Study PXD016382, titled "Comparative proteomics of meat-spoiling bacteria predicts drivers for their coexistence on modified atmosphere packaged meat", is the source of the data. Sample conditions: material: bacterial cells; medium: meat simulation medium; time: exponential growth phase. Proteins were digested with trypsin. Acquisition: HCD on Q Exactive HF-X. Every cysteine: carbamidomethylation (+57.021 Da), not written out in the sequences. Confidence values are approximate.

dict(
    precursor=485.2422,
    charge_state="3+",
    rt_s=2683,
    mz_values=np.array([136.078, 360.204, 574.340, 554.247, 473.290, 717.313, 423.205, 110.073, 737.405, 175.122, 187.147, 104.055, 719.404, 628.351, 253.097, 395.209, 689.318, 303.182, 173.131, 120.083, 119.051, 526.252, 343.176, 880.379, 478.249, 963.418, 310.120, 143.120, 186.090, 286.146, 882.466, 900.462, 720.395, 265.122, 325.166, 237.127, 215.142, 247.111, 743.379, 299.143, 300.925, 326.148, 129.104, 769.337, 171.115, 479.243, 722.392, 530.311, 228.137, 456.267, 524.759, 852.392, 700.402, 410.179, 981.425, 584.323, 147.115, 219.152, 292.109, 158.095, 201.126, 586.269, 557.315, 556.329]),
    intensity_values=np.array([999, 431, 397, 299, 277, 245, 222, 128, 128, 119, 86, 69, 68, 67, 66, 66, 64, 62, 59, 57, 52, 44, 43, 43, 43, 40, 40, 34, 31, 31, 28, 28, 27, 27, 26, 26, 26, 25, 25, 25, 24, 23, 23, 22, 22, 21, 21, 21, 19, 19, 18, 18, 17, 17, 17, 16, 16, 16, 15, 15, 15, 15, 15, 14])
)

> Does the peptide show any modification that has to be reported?
None to report.

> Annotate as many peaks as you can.
imm M 104.055, imm H 110.073, imm Y 136.078, internal GL-CO 143.120, y1-NH3 158.095, internal GL 171.115, y1 175.122, internal GQ 186.090, internal TI-CO 187.147, internal TI 215.142, internal YT-CO 237.127, internal YT-H2O 247.111, b2 253.097, internal YT 265.122, internal DGL 286.146, b3-H2O 292.109, y2 303.182, b3 310.120, y3-NH3 343.176, y3 360.204, a4 395.209, b4 423.205, y4-NH3 456.267, y4 473.290, p-H2O^3+ 479.243, a5 526.252, b5 554.247, y5-H2O 556.329, y5-NH3 557.315, y5 574.340, a6 689.318, b6 717.313, y6 737.405, b7 880.379, y7-H2O 882.466, b8-H2O 963.418, b8 981.425

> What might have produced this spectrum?
HDGLMYYTIGQR
Reliability: 0.99

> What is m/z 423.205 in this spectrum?
The ion observed at m/z 423.205 is b4. It represents the first 4 residues (HDGL), charge 1+.

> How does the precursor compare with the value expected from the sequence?
+15.7 ppm, based on a calculated m/z of 485.2346.

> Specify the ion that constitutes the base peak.
The ion at m/z 136.078 is imm Y, corresponding to the immonium ion of tyrosine.

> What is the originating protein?
tRNA-specific 2-thiouridylase MnmA (mnmA, A0A5F0N084, Carnobacterium divergens), residues 237 to 248 (shared; other genes: 2).